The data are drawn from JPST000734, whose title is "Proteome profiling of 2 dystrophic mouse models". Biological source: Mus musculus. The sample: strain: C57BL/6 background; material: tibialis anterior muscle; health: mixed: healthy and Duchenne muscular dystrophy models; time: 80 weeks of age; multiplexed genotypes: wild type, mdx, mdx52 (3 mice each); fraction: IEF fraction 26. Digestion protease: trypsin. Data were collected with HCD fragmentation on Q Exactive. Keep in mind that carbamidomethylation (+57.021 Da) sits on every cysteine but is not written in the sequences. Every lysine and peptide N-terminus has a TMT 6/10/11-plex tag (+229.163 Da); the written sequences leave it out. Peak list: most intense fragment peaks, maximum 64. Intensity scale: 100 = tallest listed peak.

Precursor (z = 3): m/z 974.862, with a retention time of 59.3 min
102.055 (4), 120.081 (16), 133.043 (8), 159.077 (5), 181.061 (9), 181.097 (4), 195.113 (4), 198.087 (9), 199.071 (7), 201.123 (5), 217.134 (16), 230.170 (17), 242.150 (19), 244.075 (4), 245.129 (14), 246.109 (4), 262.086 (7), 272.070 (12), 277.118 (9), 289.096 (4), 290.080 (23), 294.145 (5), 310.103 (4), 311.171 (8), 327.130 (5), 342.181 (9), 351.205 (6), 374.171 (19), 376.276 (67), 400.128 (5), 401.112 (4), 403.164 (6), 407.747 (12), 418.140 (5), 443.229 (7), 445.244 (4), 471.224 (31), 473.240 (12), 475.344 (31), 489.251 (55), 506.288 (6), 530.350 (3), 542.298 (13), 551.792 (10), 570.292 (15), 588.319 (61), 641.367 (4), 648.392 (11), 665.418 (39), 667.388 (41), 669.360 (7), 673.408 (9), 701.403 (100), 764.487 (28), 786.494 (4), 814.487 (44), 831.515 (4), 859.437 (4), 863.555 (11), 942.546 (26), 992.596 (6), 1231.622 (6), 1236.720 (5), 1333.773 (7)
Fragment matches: 102.055 E immonium | 120.081 F immonium | 133.043 C(cam) immonium | 159.077 internal GT | 195.113 internal PP | 201.123 internal IS | 217.134 internal PF-28 | 230.170 cleaved tag | 242.150 internal LQ | 245.129 internal PF | 246.109 internal SGT | 262.086 internal CE-28 | 272.070 internal CE-18 | 277.118 internal FE | 289.096 internal QC | 290.080 internal CE | 342.181 internal PPF | 374.171 internal PFE | 376.276 y1 | 400.128 internal QCE-18 | 403.164 internal CEI | 418.140 internal QCE | 443.229 internal TPPF | 471.224 internal PPFE | 473.240 internal PFEV | 475.344 y2 | 489.251 b3 | 570.292 internal PPFEV | 588.319 b4 | 648.392 y3-17 | 665.418 y3 | 667.388 y9^2+ | 669.360 internal PPFEVV | 673.408 a5 | 701.403 b5 | 764.487 y4 | 786.494 a6 | 814.487 b6 | 863.555 y5 | 942.546 b7 | 992.596 y6 | 1231.622 b9 | 1236.720 y8 | 1333.773 y9
What it could be:
  GSDVILQCEISGTPPFEVVW[Trp->Kynurenin]VK (highly likely, 90%)
Mods: oxidation to kynurenine on W20; Molecular formula: C127[13C]8H214N28[15N]2O39S; Calculated monoisotopic mass: 2921.5614 Da; Share of listed intensity explained: 87%; Cleavages seen: 14 of 21; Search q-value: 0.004; Taxon: Mus musculus; Order not shown by the fragments: G1-D3, C8-E9, I10-T13, P15-F16